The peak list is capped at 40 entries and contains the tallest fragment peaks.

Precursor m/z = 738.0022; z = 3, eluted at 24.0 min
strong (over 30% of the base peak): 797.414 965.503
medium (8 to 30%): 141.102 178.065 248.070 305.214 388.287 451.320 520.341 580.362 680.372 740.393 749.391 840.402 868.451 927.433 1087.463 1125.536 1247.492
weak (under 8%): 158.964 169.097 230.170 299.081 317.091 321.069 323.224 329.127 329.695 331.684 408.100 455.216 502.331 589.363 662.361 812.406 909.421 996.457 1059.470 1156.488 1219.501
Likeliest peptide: K(tmtpro)SC(cam)C(cam)SC(cam)C(cam)PAGC(cam)EK(tmtpro)
Posterior probability: 0.90
Other possibilities: (tmtpro)-KSC(cam)C(cam)SC(cam)C(cam)PAGC(cam)EK(tmtpro), 0.10
Same sequence; the site is what is uncertain.
Formula: C74[13C]14H148N22[15N]4O29S5 | Calculated mass: 2210.9860 Da | Explained intensity: 82% | Backbone bonds with an ion: 11 of 12 | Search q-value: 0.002 | From protein: Metallothionein-3 (Mt3, P37361) | Position in protein: 32-44 | Measured neutral mass: 2210.985 Da | Residues whose order the peaks leave open: K1-S2
Peak annotations under the best match: 141.102 -> int PA-28 | 169.097 -> int PA | 248.070 -> int SC(cam) | 305.214 -> whole tag | 321.069 -> int C(cam)C(cam) | 329.127 -> int C(cam)PA | 331.684 -> b3-18^2+ | 408.100 -> int SC(cam)C(cam) | 451.320 -> y1 | 455.216 -> b5-18^2+ | 502.331 -> b2-18 | 520.341 -> b2 | 580.362 -> y2 | 662.361 -> b3-18 | 680.372 -> b3 | 740.393 -> y3 | 797.414 -> y4 | 812.406 -> a4 | 840.402 -> b4 | 868.451 -> y5 | 909.421 -> b5-18 | 927.433 -> b5 | 965.503 -> y6 | 1059.470 -> a6 | 1087.463 -> b6 | 1125.536 -> y7 | 1219.501 -> a7 | 1247.492 -> b7

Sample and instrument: Sample: Rattus norvegicus. Conditions of this sample: material: hippocampus; time: aged (70 weeks old at start); tmt mix: ethanol gavage and water gavage rats; fraction: 21. For digestion, trypsin was used. The peptides were measured on Q Exactive HF.